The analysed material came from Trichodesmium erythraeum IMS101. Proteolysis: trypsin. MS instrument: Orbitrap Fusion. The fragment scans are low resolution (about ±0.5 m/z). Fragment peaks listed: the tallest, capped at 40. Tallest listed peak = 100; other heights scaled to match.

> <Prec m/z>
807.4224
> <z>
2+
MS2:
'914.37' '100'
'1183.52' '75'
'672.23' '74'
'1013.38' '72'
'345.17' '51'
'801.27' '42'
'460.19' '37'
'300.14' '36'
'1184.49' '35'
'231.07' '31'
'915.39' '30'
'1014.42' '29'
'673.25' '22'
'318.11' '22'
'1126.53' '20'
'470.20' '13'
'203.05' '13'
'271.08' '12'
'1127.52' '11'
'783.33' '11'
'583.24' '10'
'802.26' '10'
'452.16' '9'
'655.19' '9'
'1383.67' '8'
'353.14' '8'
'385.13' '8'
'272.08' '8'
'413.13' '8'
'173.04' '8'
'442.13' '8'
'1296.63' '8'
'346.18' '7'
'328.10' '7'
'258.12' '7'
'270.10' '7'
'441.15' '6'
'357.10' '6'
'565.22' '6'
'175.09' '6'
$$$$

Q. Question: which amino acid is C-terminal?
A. R, arginine.

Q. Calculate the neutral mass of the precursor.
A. By the relation M = (m/z − 1.00728) × 2, M is 1612.830 Da.

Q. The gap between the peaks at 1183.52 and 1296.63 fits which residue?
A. Between the peaks lies a gap of 113.11, matching leucine or isoleucine (L/I), for which the residue mass is 113.08.

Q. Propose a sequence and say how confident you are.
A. TESIGLVIEPDDLGR
Match confidence: confident, 99%
Next best: none found

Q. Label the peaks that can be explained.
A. 175.09 [y1], 345.17 [y3], 460.19 [y4], 672.23 [y6], 801.27 [y7], 914.37 [y8], 1013.38 [y9], 1126.53 [y10], 1183.52 [y11], 1296.63 [y12], 1383.67 [y13], 231.07 [b2], 318.11 [b3], 328.10 [y3-NH3], 442.13 [y4-H2O], 655.19 [y6-NH3], 783.33 [y7-H2O], 300.14 [b3-H2O], 413.13 [b4-H2O], 470.20 [b5-H2O], 583.24 [b6-H2O], 203.05 [a2], 673.25 [y6 iso1], 802.26 [y7 iso1], 915.39 [y8 iso1], 1014.42 [y9 iso1], 1127.52 [y10 iso1], 1184.49 [y11 iso1]

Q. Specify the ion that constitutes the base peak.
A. The ion observed at m/z 914.37 is y8. It represents the last 8 residues (IEPDDLGR), charge 1+.

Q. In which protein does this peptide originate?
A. Carboxymethylenebutenolidase (Tery_0392, Q119G4), residues 69 to 83.